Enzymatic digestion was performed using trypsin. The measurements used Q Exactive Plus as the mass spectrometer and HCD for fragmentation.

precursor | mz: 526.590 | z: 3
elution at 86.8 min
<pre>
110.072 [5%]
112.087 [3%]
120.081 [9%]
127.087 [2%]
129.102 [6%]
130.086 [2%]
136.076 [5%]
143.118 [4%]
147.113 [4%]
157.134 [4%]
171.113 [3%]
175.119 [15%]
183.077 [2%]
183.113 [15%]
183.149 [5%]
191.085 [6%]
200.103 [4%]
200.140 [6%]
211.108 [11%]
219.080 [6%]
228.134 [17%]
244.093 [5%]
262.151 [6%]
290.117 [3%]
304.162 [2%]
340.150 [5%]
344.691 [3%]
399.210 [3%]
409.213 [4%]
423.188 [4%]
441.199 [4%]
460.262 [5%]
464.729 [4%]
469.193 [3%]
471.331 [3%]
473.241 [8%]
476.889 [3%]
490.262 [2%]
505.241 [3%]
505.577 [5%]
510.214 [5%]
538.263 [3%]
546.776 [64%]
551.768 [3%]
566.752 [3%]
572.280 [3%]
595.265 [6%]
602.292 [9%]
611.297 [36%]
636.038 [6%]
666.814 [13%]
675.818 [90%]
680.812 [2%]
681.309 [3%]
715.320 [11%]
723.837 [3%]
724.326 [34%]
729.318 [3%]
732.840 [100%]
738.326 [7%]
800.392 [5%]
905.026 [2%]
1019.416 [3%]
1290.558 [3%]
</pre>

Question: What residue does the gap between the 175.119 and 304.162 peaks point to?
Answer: The distance between the peaks is 129.043, which fits the residue mass of glutamate (E), 129.043.

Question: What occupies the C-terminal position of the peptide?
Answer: Residue: arginine (R).

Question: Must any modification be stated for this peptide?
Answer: No, none to report.

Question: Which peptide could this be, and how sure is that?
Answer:
#1 LNEEFQEVERER | high, 99%

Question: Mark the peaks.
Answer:
175.119  y1 +R
304.162  y2 +E
460.262  y3 +R
344.691  y5(2+) +VE
409.213  y6(2+) +E
473.241  y7(2+) +Q
546.776  y8(2+) +F
611.297  y9(2+) +E
675.818  y10(2+) +E
732.840  y11(2+) +N
228.134  b2 +LN
572.280  y4-17
800.392  y6-17
464.729  y7-17(2+)
538.263  y8-17(2+)
602.292  y9-18(2+)
666.814  y10-18(2+)
723.837  y11-18(2+)
724.326  y11-17(2+)
211.108  b2-17
340.150  b3-17
469.193  b4-17
200.140  a2
244.093  int. NE
112.087  immonium R-17
120.081  immonium F

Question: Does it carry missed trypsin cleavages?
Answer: No cut occurred after R10, so the count is 1.

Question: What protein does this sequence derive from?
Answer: Protein lava lamp (lva, Q8MSS1), residues 1610 to 1621.

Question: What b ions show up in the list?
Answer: b2.